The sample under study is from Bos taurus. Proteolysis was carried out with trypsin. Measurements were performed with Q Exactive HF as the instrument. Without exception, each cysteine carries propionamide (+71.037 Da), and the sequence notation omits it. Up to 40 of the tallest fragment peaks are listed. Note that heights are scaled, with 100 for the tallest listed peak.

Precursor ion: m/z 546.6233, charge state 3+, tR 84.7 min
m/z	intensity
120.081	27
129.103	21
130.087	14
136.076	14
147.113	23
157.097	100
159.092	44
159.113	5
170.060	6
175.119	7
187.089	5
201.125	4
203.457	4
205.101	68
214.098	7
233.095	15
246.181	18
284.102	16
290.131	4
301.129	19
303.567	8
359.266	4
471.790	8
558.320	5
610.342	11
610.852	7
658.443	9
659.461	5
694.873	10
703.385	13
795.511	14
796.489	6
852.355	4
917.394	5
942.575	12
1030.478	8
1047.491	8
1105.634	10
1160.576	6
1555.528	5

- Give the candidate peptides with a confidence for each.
  TMWNYFHSVLLVK
Estimated probability: 99%

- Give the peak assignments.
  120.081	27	Imm-F
129.103	21	y1-H2O
130.087	14	y1-NH3
136.076	14	Imm-Y
147.113	23	y1
157.097	100	?
159.092	44	Imm-W
159.113	5	?
170.060	6	?
175.119	7	?
187.089	5	?
201.125	4	?
203.457	4	?
205.101	68	a2
214.098	7	?
233.095	15	b2
246.181	18	y2
284.102	16	?
290.131	4	?
301.129	19	int(WN)
303.567	8	?
359.266	4	y3
471.790	8	y8++
558.320	5	?
610.342	11	y10++
610.852	7	?
658.443	9	y6
659.461	5	?
694.873	10	y11-NH3++
703.385	13	y11++
795.511	14	y7
796.489	6	?
852.355	4	?
917.394	5	?
942.575	12	y8
1030.478	8	?
1047.491	8	?
1105.634	10	y9
1160.576	6	?
1555.528	5	?

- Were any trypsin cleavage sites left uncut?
  Missed cleavages: none.

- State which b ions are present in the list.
  b2.

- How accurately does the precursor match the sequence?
  The calculated m/z comes out at 546.6218, for an error of +2.7 ppm.

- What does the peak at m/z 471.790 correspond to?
  The peak at m/z 471.790 is assigned to y8++, which represents the last 8 residues (FHSVLLVK), charge 2+.